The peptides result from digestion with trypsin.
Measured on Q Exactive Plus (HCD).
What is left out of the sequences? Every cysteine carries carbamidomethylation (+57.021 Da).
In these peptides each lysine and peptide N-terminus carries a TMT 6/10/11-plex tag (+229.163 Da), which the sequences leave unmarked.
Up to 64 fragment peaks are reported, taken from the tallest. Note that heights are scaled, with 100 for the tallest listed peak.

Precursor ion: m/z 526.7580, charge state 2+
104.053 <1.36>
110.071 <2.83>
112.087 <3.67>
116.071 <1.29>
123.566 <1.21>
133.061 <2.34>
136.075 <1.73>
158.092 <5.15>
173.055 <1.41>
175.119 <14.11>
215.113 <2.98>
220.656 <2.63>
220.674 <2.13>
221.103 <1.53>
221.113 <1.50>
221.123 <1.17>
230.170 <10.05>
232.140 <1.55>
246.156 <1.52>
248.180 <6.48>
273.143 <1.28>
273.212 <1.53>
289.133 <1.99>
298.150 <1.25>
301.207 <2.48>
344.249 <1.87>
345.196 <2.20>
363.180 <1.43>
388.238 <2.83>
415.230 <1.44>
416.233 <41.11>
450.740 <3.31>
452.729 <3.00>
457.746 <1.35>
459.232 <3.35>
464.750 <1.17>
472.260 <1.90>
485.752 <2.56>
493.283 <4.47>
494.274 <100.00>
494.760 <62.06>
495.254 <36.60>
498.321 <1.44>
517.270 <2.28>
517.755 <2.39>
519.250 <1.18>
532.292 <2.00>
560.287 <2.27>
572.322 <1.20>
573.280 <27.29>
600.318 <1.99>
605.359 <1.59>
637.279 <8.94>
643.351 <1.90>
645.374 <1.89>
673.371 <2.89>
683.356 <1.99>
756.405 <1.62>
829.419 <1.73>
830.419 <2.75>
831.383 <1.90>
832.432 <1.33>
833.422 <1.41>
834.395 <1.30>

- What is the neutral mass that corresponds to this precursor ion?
  Evaluating 2 × (m/z − 1.00728) gives 1051.501 Da.

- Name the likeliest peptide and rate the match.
  ADPSM[Oxidation]MR
How sure: 90%

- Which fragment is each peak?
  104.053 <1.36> [immonium M]
110.071 <2.83> [none]
112.087 <3.67> [immonium R-NH3]
116.071 <1.29> [none]
123.566 <1.21> [none]
133.061 <2.34> [none]
136.075 <1.73> [none]
158.092 <5.15> [y1-NH3]
173.055 <1.41> [none]
175.119 <14.11> [y1]
215.113 <2.98> [none]
220.656 <2.63> [none]
220.674 <2.13> [none]
221.103 <1.53> [none]
221.113 <1.50> [none]
221.123 <1.17> [none]
230.170 <10.05> [whole tag]
232.140 <1.55> [none]
246.156 <1.52> [none]
248.180 <6.48> [none]
273.143 <1.28> [none]
273.212 <1.53> [a1]
289.133 <1.99> [y2-NH3]
298.150 <1.25> [none]
301.207 <2.48> [b1]
344.249 <1.87> [none]
345.196 <2.20> [none]
363.180 <1.43> [none]
388.238 <2.83> [a2]
415.230 <1.44> [none]
416.233 <41.11> [b2]
450.740 <3.31> [none]
452.729 <3.00> [none]
457.746 <1.35> [none]
459.232 <3.35> [none]
464.750 <1.17> [none]
472.260 <1.90> [none]
485.752 <2.56> [none]
493.283 <4.47> [none]
494.274 <100.00> [none]
494.760 <62.06> [precursor-CH4SO++]
495.254 <36.60> [none]
498.321 <1.44> [none]
517.270 <2.28> [none]
517.755 <2.39> [precursor-H2O++]
519.250 <1.18> [none]
532.292 <2.00> [none]
560.287 <2.27> [none]
572.322 <1.20> [a4]
573.280 <27.29> [y5-CH4SO]
600.318 <1.99> [b4]
605.359 <1.59> [none]
637.279 <8.94> [y5]
643.351 <1.90> [none]
645.374 <1.89> [none]
673.371 <2.89> [none]
683.356 <1.99> [b5-CH4SO]
756.405 <1.62> [none]
829.419 <1.73> [none]
830.419 <2.75> [none]
831.383 <1.90> [none]
832.432 <1.33> [none]
833.422 <1.41> [none]
834.395 <1.30> [none]

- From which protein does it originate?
  histidine kinase (E8L03_09110, A0ABX6NH97), residues 585 to 591 (not unique: other genes encoding it, 2).